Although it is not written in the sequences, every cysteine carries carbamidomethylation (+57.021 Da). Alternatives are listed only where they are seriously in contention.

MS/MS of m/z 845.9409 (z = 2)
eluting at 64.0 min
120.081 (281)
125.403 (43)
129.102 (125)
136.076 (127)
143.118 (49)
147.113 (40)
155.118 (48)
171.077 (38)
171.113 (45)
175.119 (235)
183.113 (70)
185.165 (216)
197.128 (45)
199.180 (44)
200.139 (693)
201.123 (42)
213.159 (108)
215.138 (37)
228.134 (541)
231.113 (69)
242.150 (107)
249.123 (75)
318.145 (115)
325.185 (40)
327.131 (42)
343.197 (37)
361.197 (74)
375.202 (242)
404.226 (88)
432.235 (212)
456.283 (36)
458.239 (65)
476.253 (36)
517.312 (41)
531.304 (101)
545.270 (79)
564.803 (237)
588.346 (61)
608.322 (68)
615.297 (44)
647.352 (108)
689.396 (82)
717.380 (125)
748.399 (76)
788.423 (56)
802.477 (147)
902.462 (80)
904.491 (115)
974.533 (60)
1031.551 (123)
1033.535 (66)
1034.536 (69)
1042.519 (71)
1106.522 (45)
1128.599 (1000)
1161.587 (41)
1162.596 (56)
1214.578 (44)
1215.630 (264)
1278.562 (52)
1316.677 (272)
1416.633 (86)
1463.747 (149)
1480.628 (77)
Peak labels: 175.12 is y1+ +R, 404.23 is y4+ +TGA, 517.31 is y5+ +I, 588.35 is y6+ +A, 689.40 is y7+ +T, 802.48 is y8+ +L, 974.53 is y10+ +GD, 1031.55 is y11+ +G, 1128.60 is y12+ +P, 564.80 is y12++, 1215.63 is y13+ +S, 608.32 is y13++, 1316.68 is y14+ +T, 1463.75 is y15+ +F, 228.13 is b2+ +NI, 375.20 is b3+ +F, 476.25 is b4+ +T, 458.24 is b4-H2O+, 545.27 is b5-H2O+, 200.14 is a2+, 197.13 is internal LT-H2O, 215.14 is internal LT, 231.11 is internal FT-H2O, 249.12 is internal FT, 327.13 is internal PGGD, 343.20 is internal AITG, 120.08 is Imm-F
Rank 1: NIFTSPGGDLTAITGAR (99%)
Elemental formula: C73H119N21O25 | Theoretical neutral mass: 1689.8686 Da | Bonds covered: 12 of 16 | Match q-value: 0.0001 | Stretches of unproven order: N1-I2, G8-D9, T14-A16

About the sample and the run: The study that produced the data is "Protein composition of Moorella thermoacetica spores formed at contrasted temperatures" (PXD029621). The sample was prepared from Moorella thermoacetica ATCC 39073. Spores lysed by bead beating, proteins given a short SDS-PAGE migration and in-gel trypsin digestion; nanoLC C18 75-min gradient on a Q Exactive Plus, data-dependent HCD, label-free spectral counting. The sample: strain: ATCC 39073; material: spores; treatment: sporulation at 55 °C; medium: meat liver agar; extract: total spore protein extract. Digest: trypsin. Fragment spectra were generated by HCD and measured on Exactive Plus.